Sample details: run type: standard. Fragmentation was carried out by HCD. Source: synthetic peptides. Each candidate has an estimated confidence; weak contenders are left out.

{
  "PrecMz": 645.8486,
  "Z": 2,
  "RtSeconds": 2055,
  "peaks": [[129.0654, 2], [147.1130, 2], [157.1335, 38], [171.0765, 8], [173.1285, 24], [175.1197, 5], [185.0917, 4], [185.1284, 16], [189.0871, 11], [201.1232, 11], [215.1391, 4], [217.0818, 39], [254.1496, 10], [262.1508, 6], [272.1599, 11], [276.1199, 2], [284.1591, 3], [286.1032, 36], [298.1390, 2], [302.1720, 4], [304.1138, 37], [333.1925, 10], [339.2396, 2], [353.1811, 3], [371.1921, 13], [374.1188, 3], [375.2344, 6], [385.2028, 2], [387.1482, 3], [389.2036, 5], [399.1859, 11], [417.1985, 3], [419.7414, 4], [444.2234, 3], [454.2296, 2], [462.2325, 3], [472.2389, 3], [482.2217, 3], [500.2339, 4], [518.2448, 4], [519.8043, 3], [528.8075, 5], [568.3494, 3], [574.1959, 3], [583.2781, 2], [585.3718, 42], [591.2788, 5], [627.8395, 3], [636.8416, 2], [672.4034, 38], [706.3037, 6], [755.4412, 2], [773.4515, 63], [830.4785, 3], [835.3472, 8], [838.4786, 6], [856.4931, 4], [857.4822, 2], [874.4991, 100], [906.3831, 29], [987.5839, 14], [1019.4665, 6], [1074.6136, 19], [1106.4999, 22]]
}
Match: TDSLTTSPILSR
Certainty: 0.99
PTMs: none
Precursor mass error: -0.0 ppm
Matched intensity: 68%
Bond coverage: 9 of 11
Residues whose order the peaks leave open: T1-D2, P8-I9
Annotated peaks:
173.13 → SL-28 internal
175.12 → y1
185.09 → SP internal
189.09 → a2
201.12 → SL internal
215.14 → LT internal
217.08 → b2
262.15 → y2
276.12 → a3
284.16 → SLT-18 internal
286.10 → b3-18
302.17 → SLT internal
304.11 → b3
375.23 → y3
389.20 → a4
399.19 → b4-18
417.20 → b4
500.23 → b5-18
518.24 → b5
528.81 → y10-18^2
568.35 → y5-17
585.37 → y5
636.84 → prec-18^2
672.40 → y6
755.44 → y7-18
773.45 → y7
856.49 → y8-18
874.50 → y8
987.58 → y9
1074.61 → y10